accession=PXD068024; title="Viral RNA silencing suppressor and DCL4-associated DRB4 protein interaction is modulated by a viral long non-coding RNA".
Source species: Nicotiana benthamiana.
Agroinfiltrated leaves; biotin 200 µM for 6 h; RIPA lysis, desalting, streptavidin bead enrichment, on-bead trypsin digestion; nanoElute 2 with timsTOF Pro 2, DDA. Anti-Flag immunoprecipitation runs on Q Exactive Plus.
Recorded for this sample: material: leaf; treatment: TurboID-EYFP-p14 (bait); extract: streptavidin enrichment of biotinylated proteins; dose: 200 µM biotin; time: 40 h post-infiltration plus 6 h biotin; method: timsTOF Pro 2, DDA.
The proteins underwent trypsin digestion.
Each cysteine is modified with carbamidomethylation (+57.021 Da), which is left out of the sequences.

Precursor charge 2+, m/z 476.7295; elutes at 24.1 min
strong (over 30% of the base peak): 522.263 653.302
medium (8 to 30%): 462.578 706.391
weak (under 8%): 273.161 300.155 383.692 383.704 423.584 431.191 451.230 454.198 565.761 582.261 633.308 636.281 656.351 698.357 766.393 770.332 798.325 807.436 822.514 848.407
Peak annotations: y_3 at 451.230; y_4 at 522.263; y_5 at 653.302; y_6 at 766.393; y_6(2+) at 383.704; b_3 at 300.155; b_4 at 431.191; y_5-NH3 at 636.281
Best hit: DAIMAEFR, probability 0.99
Mods: none
Elemental formula: C41H65N11O13S
Precursor mass error: -4.1 ppm
Explained intensity: 69%
Backbone bonds with an ion: 4 of 7
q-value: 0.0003
Measured neutral mass: 951.444 Da